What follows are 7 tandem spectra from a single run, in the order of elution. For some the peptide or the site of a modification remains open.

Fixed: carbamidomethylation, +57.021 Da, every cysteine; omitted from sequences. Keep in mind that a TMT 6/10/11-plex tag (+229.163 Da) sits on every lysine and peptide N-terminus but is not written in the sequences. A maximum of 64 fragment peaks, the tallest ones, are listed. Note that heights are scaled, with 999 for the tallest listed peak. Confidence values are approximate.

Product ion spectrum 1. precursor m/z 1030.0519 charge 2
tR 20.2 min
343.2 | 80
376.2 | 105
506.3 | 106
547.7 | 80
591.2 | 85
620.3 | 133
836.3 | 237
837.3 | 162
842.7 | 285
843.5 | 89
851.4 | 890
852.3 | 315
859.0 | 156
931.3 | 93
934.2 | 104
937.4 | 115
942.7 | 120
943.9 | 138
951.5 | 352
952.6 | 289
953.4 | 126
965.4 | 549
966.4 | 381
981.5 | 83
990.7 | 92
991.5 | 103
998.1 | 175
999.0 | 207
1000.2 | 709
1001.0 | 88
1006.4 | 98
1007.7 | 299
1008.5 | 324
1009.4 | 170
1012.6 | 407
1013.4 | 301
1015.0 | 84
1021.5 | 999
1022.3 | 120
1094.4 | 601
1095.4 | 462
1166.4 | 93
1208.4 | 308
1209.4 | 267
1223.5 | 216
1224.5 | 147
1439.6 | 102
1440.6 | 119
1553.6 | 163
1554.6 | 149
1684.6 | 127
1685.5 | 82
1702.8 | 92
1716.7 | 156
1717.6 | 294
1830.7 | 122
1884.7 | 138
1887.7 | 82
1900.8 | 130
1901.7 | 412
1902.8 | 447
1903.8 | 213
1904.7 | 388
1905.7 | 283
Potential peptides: {"LYNSEESRPYTNK": "high"}
Peaks accounted for: 343.2 (b1); 376.2 (y1); 506.3 (b2); 547.7 (y7++); 591.2 (y3); 620.3 (b3); 836.3 (b5); 837.3 (b5 isotope); 851.4 (y5); 852.3 (y5 isotope); 859.0 (y12++); 937.4 (a6); 965.4 (b6); 966.4 (b6 isotope); 1007.7 (y6); 1094.4 (y7); 1095.4 (y7 isotope); 1208.4 (b8); 1209.4 (b8 isotope); 1223.5 (y8); 1224.5 (y8 isotope); 1439.6 (y10); 1553.6 (y11); 1554.6 (y11 isotope); 1716.7 (y12)

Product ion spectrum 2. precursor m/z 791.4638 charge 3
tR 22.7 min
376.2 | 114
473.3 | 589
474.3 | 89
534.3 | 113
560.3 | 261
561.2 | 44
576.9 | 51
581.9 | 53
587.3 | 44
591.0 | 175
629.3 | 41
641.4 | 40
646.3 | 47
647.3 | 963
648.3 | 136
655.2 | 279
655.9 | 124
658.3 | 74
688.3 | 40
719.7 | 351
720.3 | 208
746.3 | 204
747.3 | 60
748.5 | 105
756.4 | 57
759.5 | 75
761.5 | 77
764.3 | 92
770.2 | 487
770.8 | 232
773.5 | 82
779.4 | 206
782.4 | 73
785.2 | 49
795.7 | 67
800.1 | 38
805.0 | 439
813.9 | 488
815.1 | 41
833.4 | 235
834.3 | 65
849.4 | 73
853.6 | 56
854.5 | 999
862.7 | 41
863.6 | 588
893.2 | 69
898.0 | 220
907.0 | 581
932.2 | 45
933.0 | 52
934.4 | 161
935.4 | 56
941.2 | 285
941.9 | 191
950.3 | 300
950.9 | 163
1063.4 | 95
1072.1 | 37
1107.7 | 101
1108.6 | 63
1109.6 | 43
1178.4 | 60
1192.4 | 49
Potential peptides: {"KAPAGPSLEETSVSSPK": "high"}
Peaks accounted for: 376.2 (y1); 473.3 (y2); 474.3 (y2 isotope); 534.3 (b7++); 560.3 (y3); 561.2 (y3 isotope); 587.3 (b1); 591.0 (b8++); 629.3 (y4-H2O); 641.4 (b2-NH3); 646.3 (b9-H2O++); 647.3 (y4); 648.3 (y4 isotope); 655.2 (b9++); 658.3 (b2); 719.7 (b10++); 746.3 (y5); 747.3 (y5 isotope); 770.2 (b11++); 805.0 (b12-H2O++); 813.9 (b12++); 833.4 (y6); 834.3 (y6 isotope); 854.5 (b13-H2O++); 863.6 (b13++); 898.0 (b14-H2O++); 907.0 (b14++); 934.4 (y7); 935.4 (y7 isotope); 950.3 (b15++); 1063.4 (y8); 1192.4 (y9)

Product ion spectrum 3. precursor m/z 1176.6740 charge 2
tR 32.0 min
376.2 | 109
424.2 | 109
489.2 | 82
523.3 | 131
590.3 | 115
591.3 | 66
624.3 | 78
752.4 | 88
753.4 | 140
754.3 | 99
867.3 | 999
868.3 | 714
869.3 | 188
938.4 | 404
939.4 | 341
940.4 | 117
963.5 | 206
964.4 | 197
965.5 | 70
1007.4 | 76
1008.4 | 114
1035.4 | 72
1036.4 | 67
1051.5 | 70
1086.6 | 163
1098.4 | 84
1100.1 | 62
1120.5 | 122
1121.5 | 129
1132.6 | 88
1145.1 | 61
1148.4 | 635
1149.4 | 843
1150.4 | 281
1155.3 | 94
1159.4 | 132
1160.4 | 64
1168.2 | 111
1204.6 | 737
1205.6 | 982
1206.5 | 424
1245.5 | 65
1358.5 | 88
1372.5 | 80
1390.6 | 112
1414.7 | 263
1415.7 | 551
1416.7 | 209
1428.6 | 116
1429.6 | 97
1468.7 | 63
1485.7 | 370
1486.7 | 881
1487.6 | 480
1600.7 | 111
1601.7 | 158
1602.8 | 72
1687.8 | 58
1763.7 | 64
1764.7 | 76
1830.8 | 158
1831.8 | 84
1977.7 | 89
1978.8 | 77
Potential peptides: {"GHVTQDAPIPGSPLYTIK": "high"}
Peaks accounted for: 376.2 (y1); 424.2 (b2); 489.2 (y2); 523.3 (b3); 590.3 (y3); 624.3 (b4); 752.4 (b5); 753.4 (y4); 867.3 (b6); 868.3 (b6 isotope); 938.4 (b7); 963.5 (y6); 1007.4 (a8); 1035.4 (b8); 1120.5 (a9); 1148.4 (b9); 1204.6 (y9); 1245.5 (b10); 1372.5 (b12-NH3); 1414.7 (y11); 1485.7 (y12); 1486.7 (b13); 1487.6 (b13 isotope); 1600.7 (y13)

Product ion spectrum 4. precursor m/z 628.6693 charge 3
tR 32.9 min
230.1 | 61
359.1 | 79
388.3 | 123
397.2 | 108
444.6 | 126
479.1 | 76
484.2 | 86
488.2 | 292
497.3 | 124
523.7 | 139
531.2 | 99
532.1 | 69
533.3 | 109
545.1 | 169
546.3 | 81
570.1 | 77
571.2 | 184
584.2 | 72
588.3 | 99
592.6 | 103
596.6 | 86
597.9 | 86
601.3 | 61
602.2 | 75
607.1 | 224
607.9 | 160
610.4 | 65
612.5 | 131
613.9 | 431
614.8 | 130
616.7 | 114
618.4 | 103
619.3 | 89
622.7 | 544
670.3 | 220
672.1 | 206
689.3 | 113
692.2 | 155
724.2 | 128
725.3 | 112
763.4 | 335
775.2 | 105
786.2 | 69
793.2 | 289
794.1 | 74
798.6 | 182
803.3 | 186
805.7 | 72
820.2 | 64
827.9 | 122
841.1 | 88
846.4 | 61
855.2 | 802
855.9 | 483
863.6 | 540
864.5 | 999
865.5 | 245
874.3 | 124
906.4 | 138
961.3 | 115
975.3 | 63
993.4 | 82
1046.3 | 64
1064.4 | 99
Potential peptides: {"EGEFTLSAMTSGIRR": "high"}
Peaks accounted for: 359.1 (b1); 484.2 (y4-NH3); 488.2 (b7-H2O++); 497.3 (b7++); 523.7 (b8-H2O++); 545.1 (b3); 571.2 (y5-NH3); 588.3 (y5); 596.6 (y11++); 622.7 (p-H2O+++); 670.3 (y12++); 689.3 (y6); 692.2 (b4); 763.4 (y14++); 775.2 (b5-H2O); 793.2 (b5); 794.1 (b5 isotope); 820.2 (y7); 846.4 (b14-H2O++); 855.2 (b14++); 906.4 (b6); 993.4 (b7); 1064.4 (b8)

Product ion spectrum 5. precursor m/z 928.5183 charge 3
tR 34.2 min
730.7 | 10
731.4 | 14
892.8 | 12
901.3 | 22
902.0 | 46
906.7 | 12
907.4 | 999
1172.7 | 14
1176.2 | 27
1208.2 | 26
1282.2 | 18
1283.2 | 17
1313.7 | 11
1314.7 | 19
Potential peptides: {"AGLNCSTENM[+15.9949]PIKINLIAPPR": "low"}
Peaks accounted for: 1208.2 (b18++)

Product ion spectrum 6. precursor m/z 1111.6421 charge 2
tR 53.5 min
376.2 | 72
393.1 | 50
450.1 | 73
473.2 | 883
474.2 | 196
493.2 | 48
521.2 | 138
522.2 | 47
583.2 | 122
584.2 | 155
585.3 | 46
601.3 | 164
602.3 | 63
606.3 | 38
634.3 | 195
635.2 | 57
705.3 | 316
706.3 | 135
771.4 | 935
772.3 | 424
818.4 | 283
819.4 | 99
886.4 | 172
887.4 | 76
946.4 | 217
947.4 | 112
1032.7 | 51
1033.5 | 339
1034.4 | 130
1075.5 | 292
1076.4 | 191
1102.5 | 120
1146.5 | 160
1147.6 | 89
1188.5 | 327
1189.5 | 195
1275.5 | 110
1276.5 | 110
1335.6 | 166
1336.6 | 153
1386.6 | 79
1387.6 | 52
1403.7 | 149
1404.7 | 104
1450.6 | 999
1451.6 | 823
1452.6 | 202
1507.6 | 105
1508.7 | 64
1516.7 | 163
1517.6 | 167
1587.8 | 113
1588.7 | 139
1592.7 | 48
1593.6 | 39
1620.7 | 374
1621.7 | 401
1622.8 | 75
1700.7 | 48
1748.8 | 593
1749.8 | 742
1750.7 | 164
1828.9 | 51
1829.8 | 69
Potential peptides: {"YGALALQEIFDGIQPK selected as M+1": "fairly high"}
Peaks accounted for: 376.2 (y1); 393.1 (b1); 450.1 (b2); 473.2 (y2); 474.2 (y2 isotope); 493.2 (a3); 521.2 (b3); 522.2 (b3 isotope); 583.2 (y3-H2O); 584.2 (y3-NH3); 585.3 (y3-NH3 isotope); 601.3 (y3); 602.3 (y3 isotope); 606.3 (a4); 634.3 (b4); 635.2 (b4 isotope); 705.3 (b5); 706.3 (b5 isotope); 771.4 (y5); 772.3 (y5 isotope); 818.4 (b6); 819.4 (b6 isotope); 886.4 (y6); 887.4 (y6 isotope); 946.4 (b7); 947.4 (b7 isotope); 1033.5 (y7); 1034.4 (y7 isotope); 1075.5 (b8); 1076.4 (b8 isotope); 1146.5 (y8); 1147.6 (y8 isotope); 1188.5 (b9); 1189.5 (b9 isotope); 1275.5 (y9); 1276.5 (y9 isotope); 1335.6 (b10); 1336.6 (b10 isotope); 1386.6 (y10-NH3); 1387.6 (y10-NH3 isotope); 1403.7 (y10); 1404.7 (y10 isotope); 1450.6 (b11); 1451.6 (b11 isotope); 1507.6 (b12); 1508.7 (b12 isotope); 1516.7 (y11); 1517.6 (y11 isotope); 1587.8 (y12); 1588.7 (y12 isotope); 1592.7 (a13); 1620.7 (b13); 1621.7 (b13 isotope); 1748.8 (b14); 1749.8 (b14 isotope)

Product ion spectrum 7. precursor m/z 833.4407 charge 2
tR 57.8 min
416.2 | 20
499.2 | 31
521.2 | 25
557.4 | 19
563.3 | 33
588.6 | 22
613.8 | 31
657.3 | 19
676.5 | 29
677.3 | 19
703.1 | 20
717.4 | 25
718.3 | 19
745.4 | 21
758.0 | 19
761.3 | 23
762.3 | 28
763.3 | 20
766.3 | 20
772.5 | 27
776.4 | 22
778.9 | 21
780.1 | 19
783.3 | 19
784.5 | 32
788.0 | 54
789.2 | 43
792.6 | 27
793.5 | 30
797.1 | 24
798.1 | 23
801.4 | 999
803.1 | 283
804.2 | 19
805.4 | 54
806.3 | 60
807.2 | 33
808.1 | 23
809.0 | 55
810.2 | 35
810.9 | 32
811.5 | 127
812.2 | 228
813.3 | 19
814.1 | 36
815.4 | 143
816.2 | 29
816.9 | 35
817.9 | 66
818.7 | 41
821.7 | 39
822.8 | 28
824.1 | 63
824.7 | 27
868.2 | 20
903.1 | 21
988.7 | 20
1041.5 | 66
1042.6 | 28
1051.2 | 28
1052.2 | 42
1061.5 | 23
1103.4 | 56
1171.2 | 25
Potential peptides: {"WIQSIMDM[+15.9949]LQR": "fairly high"}
Peaks accounted for: 563.3 (y4); 1103.4 (b7)

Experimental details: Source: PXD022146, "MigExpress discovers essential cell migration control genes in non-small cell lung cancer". Sample species: Homo sapiens. The sample: material: cultured cells (cell lysate); medium: RPMI with 10% FBS. The enzyme used for digestion was trypsin. The mass spectrometer used was Orbitrap Fusion Lumos, with CID as the fragmentation method. Expect fragment mass errors of up to 0.5 m/z.